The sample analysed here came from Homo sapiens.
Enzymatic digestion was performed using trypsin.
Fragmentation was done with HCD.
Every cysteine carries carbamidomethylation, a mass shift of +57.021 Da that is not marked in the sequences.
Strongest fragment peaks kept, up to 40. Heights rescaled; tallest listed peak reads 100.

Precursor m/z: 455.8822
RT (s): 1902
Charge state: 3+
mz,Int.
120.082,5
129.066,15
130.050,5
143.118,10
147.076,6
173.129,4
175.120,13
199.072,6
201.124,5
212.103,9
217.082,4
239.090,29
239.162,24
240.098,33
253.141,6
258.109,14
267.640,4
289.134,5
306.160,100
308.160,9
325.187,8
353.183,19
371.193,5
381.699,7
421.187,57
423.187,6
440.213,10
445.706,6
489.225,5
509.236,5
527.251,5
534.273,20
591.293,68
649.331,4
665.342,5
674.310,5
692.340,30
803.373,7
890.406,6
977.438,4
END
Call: EQLSSETGLDMR
Est. probability: 99%
Mods: none
Elemental formula: C54H92N16O23S
Error: +0.4 ppm
Share of listed intensity explained: 73%
Stretches of unproven order: E1-Q2, S4-E6
Marked peaks:
mz,ion
306.160,y2
591.293,y5
421.187,y3
240.098,b2-H2O
692.340,y6
534.273,y4
353.183,b3-H2O
258.109,b2
175.120,y1
440.213,b4-H2O
803.373,y7-H2O
445.706,y8-H2O^2
199.072,internal-SE-H2O
890.406,y8-H2O
527.251,b5-H2O
489.225,y9-H2O^2
201.124,internal-LS
371.193,b3
289.134,y2-NH3
217.082,internal-SE
267.640,y4^2
173.129,internal-LS-CO
977.438,y9-H2O